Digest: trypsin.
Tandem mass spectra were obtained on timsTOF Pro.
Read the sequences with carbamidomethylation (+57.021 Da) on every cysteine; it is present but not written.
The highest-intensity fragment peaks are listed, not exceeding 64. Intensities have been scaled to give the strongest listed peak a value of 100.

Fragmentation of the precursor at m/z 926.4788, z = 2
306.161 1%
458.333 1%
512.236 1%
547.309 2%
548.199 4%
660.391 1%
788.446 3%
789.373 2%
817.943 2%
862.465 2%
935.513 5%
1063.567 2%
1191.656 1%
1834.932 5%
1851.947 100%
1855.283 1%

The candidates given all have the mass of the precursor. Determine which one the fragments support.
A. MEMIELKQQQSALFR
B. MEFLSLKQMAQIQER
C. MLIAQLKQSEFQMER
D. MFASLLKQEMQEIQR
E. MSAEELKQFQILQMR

Option: E; peptide: MSAEELKQFQILQMR. Matched b and y ion counts: 0 for A, 0 for B, 0 for C, 0 for D and 9 for E.

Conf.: 99%
Fragment ions:
306.161,y2
547.309,y4
548.199,b5
660.391,y5
788.446,y6
789.373,b7
935.513,y7
1063.567,y8
1191.656,y9
1851.947,prec